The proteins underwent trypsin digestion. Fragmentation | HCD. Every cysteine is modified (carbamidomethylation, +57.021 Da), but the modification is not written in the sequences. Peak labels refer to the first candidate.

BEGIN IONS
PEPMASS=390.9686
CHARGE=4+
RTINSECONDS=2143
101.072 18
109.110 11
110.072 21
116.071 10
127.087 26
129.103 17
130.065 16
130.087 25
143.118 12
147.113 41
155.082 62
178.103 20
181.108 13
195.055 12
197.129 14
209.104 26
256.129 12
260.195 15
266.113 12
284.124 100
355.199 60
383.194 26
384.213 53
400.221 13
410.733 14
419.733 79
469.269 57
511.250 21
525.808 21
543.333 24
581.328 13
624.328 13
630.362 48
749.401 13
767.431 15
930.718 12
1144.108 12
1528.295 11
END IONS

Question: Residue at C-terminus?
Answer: Lysine (K).

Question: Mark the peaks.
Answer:
y1 147.113
y2 260.195
y4 543.333
y5 630.362
y6 767.431
y6^2 384.213
y7^2 419.733
y8^2 469.269
y9^2 525.808
b2 155.082
b3 284.124
b4 383.194
b5 511.250
b6 624.328
y1-18 129.103
y1-17 130.087
y6-18 749.401
y7-18^2 410.733
y10-17^2 581.328
b3-18 266.113
a2 127.087
a3 256.129
a4 355.199
int(AH-28) 181.108
int(AH) 209.104
Q immonium 101.072
H immonium 110.072

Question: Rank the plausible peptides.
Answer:
  GPEVQLVAHSPWLK: 0.99